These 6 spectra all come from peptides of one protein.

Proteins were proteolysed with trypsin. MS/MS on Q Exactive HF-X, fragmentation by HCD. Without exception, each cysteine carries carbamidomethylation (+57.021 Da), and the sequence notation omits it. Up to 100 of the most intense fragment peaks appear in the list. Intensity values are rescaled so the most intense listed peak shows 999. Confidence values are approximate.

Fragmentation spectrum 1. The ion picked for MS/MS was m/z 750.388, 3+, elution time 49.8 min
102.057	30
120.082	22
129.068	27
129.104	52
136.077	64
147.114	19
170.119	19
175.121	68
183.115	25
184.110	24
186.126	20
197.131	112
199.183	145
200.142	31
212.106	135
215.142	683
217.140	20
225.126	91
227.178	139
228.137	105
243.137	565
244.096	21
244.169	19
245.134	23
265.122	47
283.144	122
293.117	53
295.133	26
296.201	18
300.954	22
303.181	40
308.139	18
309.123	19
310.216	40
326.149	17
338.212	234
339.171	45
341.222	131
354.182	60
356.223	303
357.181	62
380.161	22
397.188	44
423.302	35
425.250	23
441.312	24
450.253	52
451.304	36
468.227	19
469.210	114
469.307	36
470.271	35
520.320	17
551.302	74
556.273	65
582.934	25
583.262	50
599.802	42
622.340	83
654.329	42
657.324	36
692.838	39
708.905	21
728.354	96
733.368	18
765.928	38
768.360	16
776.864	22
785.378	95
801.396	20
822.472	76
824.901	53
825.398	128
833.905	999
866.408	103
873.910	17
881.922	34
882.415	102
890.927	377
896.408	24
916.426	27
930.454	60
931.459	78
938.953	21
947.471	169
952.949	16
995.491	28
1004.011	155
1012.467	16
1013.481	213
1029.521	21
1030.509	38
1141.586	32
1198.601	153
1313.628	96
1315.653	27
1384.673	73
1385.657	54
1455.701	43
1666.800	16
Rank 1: EILLNPNAADGKFDEATFQR
Match confidence: secure
Ion assignments:
- 102.057: a1
- 120.082: F immonium
- 175.121: y1
- 184.110: internal NP-28
- 186.126: internal GK
- 199.183: internal IL-28
- 200.142: internal LN-28
- 212.106: internal NP
- 215.142: a2
- 225.126: b2-18
- 227.178: internal IL
- 228.137: internal LN
- 243.137: b2
- 244.096: internal ADG
- 283.144: internal PNA
- 303.181: y2
- 326.149: internal NPN
- 338.212: b3-18
- 341.222: internal LLN
- 354.182: internal PNAA
- 356.223: b3
- 397.188: internal NPNA
- 441.312: a4
- 450.253: y3
- 469.210: internal PNAAD
- 469.307: b4
- 551.302: y4
- 599.802: y10^2
- 622.340: y5
- 657.324: y11^2
- 692.838: y12^2
- 728.354: y13^2
- 733.368: y6-18
- 776.864: y14-17^2
- 785.378: y14^2
- 824.901: y15-18^2
- 825.398: y15-17^2
- 833.905: y15^2
- 866.408: y7
- 881.922: y16-18^2
- 882.415: y16-17^2
- 890.927: y16^2
- 938.953: y17-17^2
- 947.471: y17^2
- 995.491: y18-17^2
- 1004.011: y18^2
- 1013.481: y8
- 1141.586: y9
- 1198.601: y10
- 1313.628: y11
- 1384.673: y12
- 1455.701: y13
- 1666.800: y15

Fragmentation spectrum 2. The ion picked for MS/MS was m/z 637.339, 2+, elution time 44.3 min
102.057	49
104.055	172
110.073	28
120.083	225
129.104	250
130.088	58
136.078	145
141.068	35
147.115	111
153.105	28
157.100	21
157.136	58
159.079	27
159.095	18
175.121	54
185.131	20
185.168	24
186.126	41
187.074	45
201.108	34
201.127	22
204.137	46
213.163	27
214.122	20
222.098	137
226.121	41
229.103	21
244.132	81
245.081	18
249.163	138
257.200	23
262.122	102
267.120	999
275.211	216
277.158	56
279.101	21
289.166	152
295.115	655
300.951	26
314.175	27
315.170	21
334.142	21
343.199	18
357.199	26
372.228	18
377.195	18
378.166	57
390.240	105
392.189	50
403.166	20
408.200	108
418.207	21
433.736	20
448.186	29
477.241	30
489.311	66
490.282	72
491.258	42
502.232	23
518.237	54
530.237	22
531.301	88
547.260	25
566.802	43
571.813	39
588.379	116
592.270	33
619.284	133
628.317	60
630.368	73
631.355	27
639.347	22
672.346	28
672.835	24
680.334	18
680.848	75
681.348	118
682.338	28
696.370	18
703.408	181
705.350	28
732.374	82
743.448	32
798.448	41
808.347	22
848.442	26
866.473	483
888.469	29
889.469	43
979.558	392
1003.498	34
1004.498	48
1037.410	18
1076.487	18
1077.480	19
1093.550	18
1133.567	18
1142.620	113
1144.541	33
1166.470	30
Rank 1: MYIYDVVDKK
Match confidence: secure
Ion assignments:
- 104.055: M immonium
- 129.104: y1-18
- 130.088: y1-17
- 136.078: Y immonium
- 147.115: y1
- 244.132: internal DK
- 249.163: internal YI-28
- 257.200: y2-18
- 267.120: a2
- 275.211: y2
- 277.158: internal YI
- 279.101: internal YD
- 295.115: b2
- 314.175: internal DVV
- 343.199: y6-18^2
- 372.228: y3-18
- 390.240: y3
- 392.189: internal IYD
- 408.200: b3
- 433.736: y7^2
- 477.241: internal YDVV
- 489.311: y4
- 490.282: y8^2
- 491.258: internal IYDV
- 571.813: y9^2
- 588.379: y5
- 703.408: y6
- 866.473: y7
- 979.558: y8
- 1142.620: y9
Another precursor seems to contribute: ADFNVPMKDGVITNDNR (3+), giving y1 175.121, b2 187.074, y2 289.166, b3 334.142, b4 448.186, y4 518.237, b5 547.260, y5 619.284, y6 732.374, y8 888.469, y9 1003.498

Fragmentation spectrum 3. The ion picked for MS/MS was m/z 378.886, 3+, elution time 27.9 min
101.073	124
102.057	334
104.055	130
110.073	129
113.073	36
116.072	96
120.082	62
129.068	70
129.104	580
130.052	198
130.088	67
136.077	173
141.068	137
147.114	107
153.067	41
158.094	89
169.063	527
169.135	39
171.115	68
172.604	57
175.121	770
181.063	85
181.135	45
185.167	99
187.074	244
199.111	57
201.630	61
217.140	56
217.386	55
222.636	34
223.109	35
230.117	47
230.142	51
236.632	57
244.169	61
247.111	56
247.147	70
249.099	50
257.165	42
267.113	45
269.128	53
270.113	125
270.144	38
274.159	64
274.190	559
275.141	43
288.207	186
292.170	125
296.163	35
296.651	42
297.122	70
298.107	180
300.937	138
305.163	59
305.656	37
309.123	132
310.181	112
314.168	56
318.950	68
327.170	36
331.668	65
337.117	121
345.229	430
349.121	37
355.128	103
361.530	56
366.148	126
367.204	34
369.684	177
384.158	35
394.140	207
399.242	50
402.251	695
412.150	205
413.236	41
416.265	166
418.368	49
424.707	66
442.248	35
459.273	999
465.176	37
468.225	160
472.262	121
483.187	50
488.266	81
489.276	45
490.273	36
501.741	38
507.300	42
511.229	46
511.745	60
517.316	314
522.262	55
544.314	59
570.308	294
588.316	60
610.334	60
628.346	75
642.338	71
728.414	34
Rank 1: KYPTQTQLR
Match confidence: secure
Ion assignments:
- 101.073: Q immonium
- 136.077: Y immonium
- 158.094: y1-17
- 175.121: y1
- 236.632: b4-18^2
- 274.159: b2-18
- 275.141: b2-17
- 288.207: y2
- 292.170: b2
- 399.242: y3-17
- 413.236: y7-18^2
- 416.265: y3
- 472.262: b4-18
- 490.273: b4
- 517.316: y4
- 628.346: y5-17
- 728.414: y6-18

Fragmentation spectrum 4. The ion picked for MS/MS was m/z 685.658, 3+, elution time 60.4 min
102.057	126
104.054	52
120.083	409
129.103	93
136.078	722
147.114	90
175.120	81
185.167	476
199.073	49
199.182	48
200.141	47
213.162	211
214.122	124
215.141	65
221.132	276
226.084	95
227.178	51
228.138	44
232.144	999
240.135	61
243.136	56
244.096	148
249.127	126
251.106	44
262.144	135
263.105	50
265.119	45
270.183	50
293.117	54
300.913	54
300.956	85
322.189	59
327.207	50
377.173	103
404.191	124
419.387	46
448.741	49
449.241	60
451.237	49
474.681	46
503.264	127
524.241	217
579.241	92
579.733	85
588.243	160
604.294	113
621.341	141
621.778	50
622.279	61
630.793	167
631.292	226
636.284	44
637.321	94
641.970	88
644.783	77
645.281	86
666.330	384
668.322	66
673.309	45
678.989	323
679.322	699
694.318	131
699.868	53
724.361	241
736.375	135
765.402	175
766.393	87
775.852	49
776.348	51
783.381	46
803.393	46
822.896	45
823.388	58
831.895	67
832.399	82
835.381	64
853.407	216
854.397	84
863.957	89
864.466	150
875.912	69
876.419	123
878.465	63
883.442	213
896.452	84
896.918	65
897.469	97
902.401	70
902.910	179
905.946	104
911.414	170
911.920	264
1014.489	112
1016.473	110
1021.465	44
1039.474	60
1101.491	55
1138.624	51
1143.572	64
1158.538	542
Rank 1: EKENLFDYYESIFDDK
Match confidence: secure
Ion assignments:
- 102.057: a1
- 120.083: F immonium
- 129.103: y1-18
- 136.078: Y immonium
- 147.114: y1
- 240.135: b2-18
- 262.144: y2
- 377.173: y3
- 524.241: y4
- 637.321: y5
- 724.361: y6
- 835.381: y7-18
- 853.407: y7
- 876.419: b7
- 1016.473: y8
- 1021.465: b8-18
- 1039.474: b8

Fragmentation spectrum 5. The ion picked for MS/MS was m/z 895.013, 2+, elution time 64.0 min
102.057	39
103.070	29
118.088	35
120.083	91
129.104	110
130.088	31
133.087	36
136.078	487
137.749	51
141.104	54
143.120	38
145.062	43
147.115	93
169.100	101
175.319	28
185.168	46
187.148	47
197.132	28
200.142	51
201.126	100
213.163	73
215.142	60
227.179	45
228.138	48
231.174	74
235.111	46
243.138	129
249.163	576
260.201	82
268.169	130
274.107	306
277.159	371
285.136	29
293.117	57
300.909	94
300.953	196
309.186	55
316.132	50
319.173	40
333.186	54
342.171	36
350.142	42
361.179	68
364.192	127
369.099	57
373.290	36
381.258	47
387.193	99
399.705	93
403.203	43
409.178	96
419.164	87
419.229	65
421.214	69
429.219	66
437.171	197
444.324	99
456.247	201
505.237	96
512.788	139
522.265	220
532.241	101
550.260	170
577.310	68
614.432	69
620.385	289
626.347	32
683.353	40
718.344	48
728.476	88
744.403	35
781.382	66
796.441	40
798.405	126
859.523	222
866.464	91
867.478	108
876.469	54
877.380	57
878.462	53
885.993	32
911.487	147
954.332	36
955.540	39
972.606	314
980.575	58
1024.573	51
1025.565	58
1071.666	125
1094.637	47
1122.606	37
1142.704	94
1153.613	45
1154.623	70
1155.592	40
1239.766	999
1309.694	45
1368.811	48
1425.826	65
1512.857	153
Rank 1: YLSGEPAVLMNGIALLK
Match confidence: secure
Ion assignments:
- 102.057: E immonium
- 129.104: y1-18
- 130.088: y1-17
- 136.078: Y immonium
- 141.104: internal PA-28
- 145.062: internal SG
- 147.115: y1
- 169.100: internal PA
- 185.168: internal VL-28
- 201.126: internal LS
- 213.163: internal VL
- 227.179: internal LL
- 249.163: a2
- 260.201: y2
- 268.169: internal PAV
- 274.107: internal SGE
- 277.159: b2
- 364.192: b3
- 373.290: y3
- 381.258: internal PAVL
- 387.193: internal LSGE
- 403.203: b4-18
- 421.214: b4
- 444.324: y4
- 522.265: a5
- 550.260: b5
- 614.432: y6
- 620.385: y12^2
- 718.344: b7
- 728.476: y7
- 859.523: y8
- 972.606: y9
- 1071.666: y10
- 1142.704: y11
- 1239.766: y12
- 1368.811: y13
- 1425.826: y14
- 1512.857: y15

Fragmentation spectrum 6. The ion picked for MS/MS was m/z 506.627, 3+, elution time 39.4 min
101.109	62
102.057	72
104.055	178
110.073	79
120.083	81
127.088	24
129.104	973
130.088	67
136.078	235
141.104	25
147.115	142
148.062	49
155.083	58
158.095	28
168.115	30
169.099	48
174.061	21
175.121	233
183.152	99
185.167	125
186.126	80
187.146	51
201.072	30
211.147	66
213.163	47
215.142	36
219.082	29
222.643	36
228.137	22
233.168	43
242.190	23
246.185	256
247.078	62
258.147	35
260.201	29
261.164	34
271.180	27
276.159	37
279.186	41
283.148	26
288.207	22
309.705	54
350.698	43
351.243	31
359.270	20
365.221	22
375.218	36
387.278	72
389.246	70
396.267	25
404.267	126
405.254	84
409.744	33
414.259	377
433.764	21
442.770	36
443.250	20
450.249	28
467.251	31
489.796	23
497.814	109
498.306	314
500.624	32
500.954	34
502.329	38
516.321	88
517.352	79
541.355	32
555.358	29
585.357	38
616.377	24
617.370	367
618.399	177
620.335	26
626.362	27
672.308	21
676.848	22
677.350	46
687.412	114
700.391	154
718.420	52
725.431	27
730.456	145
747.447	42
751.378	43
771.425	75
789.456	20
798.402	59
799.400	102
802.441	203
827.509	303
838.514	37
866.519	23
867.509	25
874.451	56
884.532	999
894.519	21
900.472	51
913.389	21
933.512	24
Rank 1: FRAPIDAETITKR
Match confidence: secure
Ion assignments:
- 101.109: K immonium
- 102.057: E immonium
- 120.083: F immonium
- 158.095: y1-17
- 175.121: y1
- 309.705: y5^2
- 350.698: b6^2
- 365.221: y6-18^2
- 375.218: b3
- 404.267: y3
- 409.744: y7^2
- 500.624: precursor-18^3
- 500.954: precursor-17^3
- 517.352: y4
- 585.357: b5
- 618.399: y5
- 700.391: b6
- 747.447: y6
- 771.425: b7
- 900.472: b8
- 933.512: y8
Another precursor seems to contribute: KGPLTEVLR (2+), giving b2 186.126, y2 288.207, y3 387.278, b4 396.267, y4 516.321, y5 617.370, b6 626.362, b7 725.431, y6 730.456, y7 827.509, b8 838.514, y8 884.532

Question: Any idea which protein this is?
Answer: Pitrilysin family protein (RAK27_06505, A0AAW9K1V1, Carnobacterium maltaromaticum).

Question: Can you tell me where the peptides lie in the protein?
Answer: FRAPIDAETITKR (28-40), KYPTQTQLR (53-61), YLSGEPAVLMNGIALLK (96-112), EILLNPNAADGKFDEATFQR (113-132), EKENLFDYYESIFDDK (133-148), MYIYDVVDKK (372-381).

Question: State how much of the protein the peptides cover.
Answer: Residue count: 85 covered of 418 total (20%).